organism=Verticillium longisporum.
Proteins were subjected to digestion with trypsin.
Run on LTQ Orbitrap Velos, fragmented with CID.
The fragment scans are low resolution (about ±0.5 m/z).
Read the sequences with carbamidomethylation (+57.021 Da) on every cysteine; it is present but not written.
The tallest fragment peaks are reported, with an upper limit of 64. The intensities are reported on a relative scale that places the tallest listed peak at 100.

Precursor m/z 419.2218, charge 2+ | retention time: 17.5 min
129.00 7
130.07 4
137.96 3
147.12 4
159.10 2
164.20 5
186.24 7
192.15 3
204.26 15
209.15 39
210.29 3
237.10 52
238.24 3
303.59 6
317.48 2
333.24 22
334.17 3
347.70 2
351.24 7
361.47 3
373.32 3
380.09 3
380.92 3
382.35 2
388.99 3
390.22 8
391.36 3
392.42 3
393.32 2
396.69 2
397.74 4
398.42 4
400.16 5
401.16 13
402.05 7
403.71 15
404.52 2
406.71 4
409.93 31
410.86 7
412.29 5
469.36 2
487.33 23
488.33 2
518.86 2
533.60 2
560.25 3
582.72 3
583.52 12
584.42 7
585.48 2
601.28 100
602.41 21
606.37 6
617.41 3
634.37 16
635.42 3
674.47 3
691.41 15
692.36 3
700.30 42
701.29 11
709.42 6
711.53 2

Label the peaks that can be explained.
147.12 = y_1; 159.10 = imm. W; 204.26 = y_2; 209.15 = a_2; 237.10 = b_2; 333.24 = b_3-H2O; 351.24 = b_3; 390.22 = y_3; 391.36 = y_3 M+1; 409.93 = prec-H2O++; 487.33 = y_4; 488.33 = y_4 M+1; 601.28 = y_5; 602.41 = y_5 M+1; 617.41 = b_5-NH3; 634.37 = b_5; 635.42 = b_5 M+1; 691.41 = b_6; 692.36 = b_6 M+1; 700.30 = y_6; 701.29 = y_6 M+1

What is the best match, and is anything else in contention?
HVNPWGK
Conf.: 99%